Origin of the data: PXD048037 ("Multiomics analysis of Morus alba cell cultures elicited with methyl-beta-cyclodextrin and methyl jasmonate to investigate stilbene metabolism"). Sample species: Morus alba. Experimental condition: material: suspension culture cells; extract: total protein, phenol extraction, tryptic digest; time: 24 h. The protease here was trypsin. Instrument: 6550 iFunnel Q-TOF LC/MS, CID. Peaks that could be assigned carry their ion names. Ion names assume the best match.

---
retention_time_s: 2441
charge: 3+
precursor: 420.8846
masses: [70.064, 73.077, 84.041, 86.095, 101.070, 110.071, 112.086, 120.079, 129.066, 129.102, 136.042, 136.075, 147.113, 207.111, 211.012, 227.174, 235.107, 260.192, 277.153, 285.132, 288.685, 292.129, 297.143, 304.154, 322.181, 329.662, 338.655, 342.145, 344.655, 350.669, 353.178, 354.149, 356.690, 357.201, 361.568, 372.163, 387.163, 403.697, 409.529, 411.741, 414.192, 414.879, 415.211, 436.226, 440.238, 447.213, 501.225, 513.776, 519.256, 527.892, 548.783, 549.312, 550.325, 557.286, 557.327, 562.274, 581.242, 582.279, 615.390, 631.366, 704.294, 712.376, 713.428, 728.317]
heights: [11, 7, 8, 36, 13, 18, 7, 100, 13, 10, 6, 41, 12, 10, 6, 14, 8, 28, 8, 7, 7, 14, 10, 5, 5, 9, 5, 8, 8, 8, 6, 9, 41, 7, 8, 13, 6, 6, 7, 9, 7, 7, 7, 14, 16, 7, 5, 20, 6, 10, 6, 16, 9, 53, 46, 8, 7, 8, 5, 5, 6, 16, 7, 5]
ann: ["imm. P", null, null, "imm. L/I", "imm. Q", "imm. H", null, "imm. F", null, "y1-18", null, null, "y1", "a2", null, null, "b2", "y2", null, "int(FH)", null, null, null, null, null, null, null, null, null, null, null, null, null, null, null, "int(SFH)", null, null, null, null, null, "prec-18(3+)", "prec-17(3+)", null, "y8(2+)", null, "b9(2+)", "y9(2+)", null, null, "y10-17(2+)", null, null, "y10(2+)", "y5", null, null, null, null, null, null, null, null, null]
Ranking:
  FSFHGQPAELK | 99%
Formula: C59H85N15O16
Calculated monoisotopic mass: 1259.6299 Da
Backbone bonds with an ion: 6 of 10
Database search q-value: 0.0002
Protein match: Aconitate hydratase (L484_001993, W9RLC6)
Residues: 459-469
Measured neutral mass: 1259.632 Da